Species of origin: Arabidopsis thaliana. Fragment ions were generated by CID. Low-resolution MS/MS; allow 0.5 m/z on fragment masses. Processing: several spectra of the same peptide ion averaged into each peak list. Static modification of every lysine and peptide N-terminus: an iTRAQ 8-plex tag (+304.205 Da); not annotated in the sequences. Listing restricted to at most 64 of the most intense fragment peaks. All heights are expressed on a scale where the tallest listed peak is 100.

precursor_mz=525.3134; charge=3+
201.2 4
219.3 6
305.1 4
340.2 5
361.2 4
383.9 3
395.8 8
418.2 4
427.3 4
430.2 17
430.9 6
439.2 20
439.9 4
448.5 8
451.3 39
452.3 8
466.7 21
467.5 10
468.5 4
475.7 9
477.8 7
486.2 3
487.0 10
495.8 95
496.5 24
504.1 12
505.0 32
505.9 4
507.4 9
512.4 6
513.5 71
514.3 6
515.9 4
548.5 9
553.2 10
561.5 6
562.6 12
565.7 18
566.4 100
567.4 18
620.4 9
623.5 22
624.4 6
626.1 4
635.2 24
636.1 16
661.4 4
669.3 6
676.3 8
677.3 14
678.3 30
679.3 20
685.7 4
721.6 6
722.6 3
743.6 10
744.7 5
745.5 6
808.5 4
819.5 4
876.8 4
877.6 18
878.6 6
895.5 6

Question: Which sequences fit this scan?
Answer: TTLTSSLDK (confidence 99%)

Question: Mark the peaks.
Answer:
| m/z | ion |
|---|---|
| 361.2 | b4 2+ |
| 383.9 | y4 2+ |
| 395.8 | b5-H2O 2+ |
| 427.3 | y5 2+ |
| 448.5 | b6 2+ |
| 451.3 | y1 |
| 452.3 | y1 isotope |
| 477.8 | y6 2+ |
| 495.8 | b7-H2O 2+ |
| 505.0 | b7 2+ |
| 507.4 | b2 |
| 562.6 | b8 2+ |
| 566.4 | y2 |
| 567.4 | y2 isotope |
| 620.4 | b3 |
| 721.6 | b4 |
| 722.6 | b4 isotope |
| 808.5 | b5 |
| 877.6 | b6-H2O |
| 878.6 | b6-H2O isotope |
| 895.5 | b6 |

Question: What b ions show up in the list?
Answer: b2, b3, b4, b5, b6, b7 and b8.

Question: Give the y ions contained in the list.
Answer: y1, y2, y4, y5 and y6.